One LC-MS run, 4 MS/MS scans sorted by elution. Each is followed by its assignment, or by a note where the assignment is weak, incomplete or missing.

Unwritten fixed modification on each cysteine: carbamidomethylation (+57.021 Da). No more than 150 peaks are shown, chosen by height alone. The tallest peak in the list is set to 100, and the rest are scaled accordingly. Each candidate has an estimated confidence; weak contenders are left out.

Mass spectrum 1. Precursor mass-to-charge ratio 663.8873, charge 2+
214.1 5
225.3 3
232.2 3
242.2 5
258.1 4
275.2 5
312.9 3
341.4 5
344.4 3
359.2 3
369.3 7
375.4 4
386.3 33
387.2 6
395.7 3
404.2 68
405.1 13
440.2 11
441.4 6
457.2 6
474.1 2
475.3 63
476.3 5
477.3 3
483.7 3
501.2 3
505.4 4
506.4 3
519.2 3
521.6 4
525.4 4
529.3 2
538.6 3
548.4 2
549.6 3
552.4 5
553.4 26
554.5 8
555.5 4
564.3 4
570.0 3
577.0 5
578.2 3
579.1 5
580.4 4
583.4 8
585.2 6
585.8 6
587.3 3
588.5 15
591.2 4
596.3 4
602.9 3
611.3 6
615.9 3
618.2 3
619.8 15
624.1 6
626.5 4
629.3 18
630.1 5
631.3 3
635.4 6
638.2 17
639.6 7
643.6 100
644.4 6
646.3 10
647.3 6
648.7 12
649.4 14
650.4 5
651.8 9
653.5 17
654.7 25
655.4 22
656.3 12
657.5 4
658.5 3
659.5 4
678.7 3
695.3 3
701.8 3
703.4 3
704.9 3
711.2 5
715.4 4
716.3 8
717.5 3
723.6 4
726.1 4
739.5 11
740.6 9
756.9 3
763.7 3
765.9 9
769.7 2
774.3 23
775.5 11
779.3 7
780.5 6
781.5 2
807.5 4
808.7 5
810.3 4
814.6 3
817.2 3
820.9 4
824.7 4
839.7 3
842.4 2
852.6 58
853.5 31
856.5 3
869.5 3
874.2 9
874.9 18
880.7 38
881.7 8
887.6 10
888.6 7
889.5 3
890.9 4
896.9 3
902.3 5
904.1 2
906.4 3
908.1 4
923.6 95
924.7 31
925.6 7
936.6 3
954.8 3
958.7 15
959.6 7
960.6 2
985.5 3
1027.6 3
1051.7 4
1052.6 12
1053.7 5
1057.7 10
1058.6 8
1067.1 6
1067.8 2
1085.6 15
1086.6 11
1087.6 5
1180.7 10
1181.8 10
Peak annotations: {"275.2": "y2", "369.3": "b4", "386.3": "y3-H2O", "404.2": "y3", "405.1": "y3 13C", "440.2": "b5", "457.2": "y4-H2O", "475.3": "y4", "476.3": "y4 13C", "553.4": "b6", "554.5": "b6 13C", "588.5": "y5", "659.5": "y6", "739.5": "b8", "774.3": "y7", "852.6": "b9", "853.5": "b9 13C", "887.6": "y8", "888.6": "y8 13C", "923.6": "b10", "924.7": "b10 13C", "1052.6": "b11", "1053.7": "b11 13C", "1057.7": "y10", "1058.6": "y10 13C", "1180.7": "b12"}
Leading candidate: GLVVALN(deam)AIAEQK - 0.98

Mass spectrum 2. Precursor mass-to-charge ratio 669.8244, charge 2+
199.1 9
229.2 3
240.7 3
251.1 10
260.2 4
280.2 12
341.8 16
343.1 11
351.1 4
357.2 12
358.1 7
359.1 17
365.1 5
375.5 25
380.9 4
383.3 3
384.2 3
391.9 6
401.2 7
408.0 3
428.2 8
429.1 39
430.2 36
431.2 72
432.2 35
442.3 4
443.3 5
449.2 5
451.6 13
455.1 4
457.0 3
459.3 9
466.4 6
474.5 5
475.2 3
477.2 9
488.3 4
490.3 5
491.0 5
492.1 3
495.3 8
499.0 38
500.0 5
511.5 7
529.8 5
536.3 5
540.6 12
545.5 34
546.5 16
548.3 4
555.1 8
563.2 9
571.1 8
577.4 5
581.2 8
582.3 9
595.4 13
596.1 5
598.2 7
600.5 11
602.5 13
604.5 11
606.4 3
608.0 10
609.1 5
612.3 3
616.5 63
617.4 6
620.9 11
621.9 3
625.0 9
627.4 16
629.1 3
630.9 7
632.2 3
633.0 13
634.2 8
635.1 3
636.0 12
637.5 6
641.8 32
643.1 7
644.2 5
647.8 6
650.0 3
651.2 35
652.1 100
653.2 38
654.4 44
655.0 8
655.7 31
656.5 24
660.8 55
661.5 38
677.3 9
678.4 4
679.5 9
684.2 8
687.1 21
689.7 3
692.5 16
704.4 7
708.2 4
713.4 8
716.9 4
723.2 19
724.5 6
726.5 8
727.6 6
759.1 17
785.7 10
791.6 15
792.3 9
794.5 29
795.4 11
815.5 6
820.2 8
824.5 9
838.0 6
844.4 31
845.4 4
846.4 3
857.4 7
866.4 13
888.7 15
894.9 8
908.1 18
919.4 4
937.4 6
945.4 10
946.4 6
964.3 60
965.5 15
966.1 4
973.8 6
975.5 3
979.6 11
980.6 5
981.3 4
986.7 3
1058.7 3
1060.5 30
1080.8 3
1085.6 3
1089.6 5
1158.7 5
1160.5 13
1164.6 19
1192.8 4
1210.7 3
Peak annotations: {"251.1": "a2", "357.2": "y3-H2O", "375.5": "y3", "474.5": "y4", "477.2": "b4-H2O", "495.3": "b4", "545.5": "y5", "546.5": "y5 13C", "606.4": "b5-H2O", "616.5": "y6", "617.4": "y6 13C", "660.8": "prec-H2O++", "723.2": "b6", "794.5": "b7", "795.4": "b7 13C", "844.4": "y8", "845.4": "y8 13C", "964.3": "b9", "965.5": "b9 13C", "1060.5": "y10"}
Leading candidate: N(deam)YSEEVAAVIDK - 0.95

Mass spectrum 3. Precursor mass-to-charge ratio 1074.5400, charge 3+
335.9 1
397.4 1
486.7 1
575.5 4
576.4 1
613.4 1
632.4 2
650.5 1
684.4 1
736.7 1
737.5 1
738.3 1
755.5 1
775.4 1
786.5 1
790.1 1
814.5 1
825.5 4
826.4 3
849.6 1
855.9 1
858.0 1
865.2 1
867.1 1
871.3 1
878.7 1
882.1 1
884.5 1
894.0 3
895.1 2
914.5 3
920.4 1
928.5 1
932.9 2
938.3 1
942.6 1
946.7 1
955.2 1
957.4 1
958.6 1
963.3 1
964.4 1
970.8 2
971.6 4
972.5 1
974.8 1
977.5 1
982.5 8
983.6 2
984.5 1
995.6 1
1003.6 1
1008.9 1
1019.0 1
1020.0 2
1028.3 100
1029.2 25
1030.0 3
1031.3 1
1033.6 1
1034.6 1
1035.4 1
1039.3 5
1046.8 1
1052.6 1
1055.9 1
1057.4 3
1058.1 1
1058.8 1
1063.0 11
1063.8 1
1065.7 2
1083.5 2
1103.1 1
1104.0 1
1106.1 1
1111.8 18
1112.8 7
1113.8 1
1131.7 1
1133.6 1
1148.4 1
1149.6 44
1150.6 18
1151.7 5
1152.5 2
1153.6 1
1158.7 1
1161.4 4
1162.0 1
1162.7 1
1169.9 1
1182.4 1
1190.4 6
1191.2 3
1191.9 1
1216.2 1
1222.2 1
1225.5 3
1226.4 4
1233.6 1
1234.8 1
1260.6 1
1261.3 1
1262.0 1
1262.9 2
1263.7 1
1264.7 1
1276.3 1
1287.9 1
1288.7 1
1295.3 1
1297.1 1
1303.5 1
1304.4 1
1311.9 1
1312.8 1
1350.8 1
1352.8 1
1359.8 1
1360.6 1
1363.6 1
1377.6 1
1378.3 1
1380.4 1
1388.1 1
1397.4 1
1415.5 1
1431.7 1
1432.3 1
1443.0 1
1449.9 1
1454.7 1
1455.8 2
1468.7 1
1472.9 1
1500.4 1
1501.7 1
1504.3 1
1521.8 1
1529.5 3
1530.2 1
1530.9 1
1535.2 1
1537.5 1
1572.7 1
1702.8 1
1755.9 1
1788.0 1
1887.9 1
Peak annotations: {"825.5": "y7", "982.5": "b10-NH3", "983.6": "b10-NH3 13C", "1028.3": "b20-H2O++", "1111.8": "y20++", "1149.6": "y10", "1150.6": "y10 13C", "1190.4": "b23-H2O++", "1225.5": "y22++", "1529.5": "b29-H2O++"}
Leading candidate: QAIDGDTAQVGPQIAEHLN(deam)IPNISYAEDIK - 0.40; QAIDGDTAQVGPQIAEHLNIPN(deam)ISYAEDIK - 0.35; none of these - 0.25
Positional isomers that this scan does not fully resolve.

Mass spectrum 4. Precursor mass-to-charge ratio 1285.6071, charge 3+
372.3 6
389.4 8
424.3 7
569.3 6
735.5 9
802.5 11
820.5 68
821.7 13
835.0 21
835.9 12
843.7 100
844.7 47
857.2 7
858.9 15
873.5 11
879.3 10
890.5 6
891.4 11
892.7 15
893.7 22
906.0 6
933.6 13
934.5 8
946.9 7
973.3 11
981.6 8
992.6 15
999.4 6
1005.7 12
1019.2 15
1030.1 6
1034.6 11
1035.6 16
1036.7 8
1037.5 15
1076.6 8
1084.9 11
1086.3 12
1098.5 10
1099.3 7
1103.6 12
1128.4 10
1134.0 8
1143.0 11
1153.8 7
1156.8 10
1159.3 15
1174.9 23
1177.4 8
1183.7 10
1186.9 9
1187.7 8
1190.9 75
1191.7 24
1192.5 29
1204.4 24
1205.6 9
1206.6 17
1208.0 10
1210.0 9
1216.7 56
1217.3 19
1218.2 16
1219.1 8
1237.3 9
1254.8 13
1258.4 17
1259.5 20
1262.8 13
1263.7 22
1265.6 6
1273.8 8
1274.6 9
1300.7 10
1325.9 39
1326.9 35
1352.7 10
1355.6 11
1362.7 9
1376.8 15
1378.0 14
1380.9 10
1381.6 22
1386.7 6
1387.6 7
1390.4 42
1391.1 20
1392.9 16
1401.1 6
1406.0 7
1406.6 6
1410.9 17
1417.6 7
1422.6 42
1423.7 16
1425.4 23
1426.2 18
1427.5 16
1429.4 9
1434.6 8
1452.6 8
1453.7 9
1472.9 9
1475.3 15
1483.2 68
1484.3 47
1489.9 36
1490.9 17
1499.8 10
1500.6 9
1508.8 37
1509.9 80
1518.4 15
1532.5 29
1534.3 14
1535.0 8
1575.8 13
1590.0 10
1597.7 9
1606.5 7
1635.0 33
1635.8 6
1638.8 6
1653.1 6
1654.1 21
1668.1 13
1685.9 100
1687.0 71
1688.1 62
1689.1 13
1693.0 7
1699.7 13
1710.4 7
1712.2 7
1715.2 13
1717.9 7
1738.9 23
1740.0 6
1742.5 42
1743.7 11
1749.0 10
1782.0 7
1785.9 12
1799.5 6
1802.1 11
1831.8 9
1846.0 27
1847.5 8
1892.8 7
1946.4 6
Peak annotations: {"372.3": "b4", "569.3": "b6-H2O", "802.5": "y8-H2O", "820.5": "y8", "821.7": "y8 13C", "890.5": "b9", "891.4": "b18++", "893.7": "y17++", "933.6": "y9", "934.5": "y9 13C", "1005.7": "b10", "1034.6": "y10", "1035.6": "b20++", "1037.5": "y19++", "1084.9": "b21++", "1204.4": "b13", "1217.3": "y22++", "1262.8": "y12", "1325.9": "y24++", "1390.4": "y26++", "1422.6": "b15", "1423.7": "b15 13C", "1483.2": "y28++", "1518.4": "b29++", "1575.8": "b30++", "1590.0": "y15", "1606.5": "y30++", "1635.0": "y31++", "1712.2": "b33++", "1742.5": "y33++", "1782.0": "b18", "1785.9": "y17", "1846.0": "b36-H2O++", "1892.8": "b19-NH3"}
Leading candidate: NASVSQGFVDAGAAFDDEQCVPVLN(deam)DLTIDGDTATLK - 0.45; NASVSQGFVDAGAAFDDEQCVPVLNDLTIDGDTATLK selected as M+1 - 0.25; NASVSQGFVDAGAAFDDEQ(deam)CVPVLNDLTIDGDTATLK - 0.10; none of these - 0.20

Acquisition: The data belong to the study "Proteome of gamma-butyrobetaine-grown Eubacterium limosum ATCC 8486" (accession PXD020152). Sample species: Eubacterium limosum. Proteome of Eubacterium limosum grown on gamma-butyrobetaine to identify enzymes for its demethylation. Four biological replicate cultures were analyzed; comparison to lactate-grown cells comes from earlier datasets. Experimental condition: strain: ATCC 8486; genome: CP019962.1; material: cells; treatment: gamma-butyrobetaine as growth substrate; dose: 50 mM; medium: defined anaerobic low salt medium. Protein cleavage by trypsin. Which instrument? Orbitrap Fusion. MS2 resolution: low (0.5 m/z tolerance).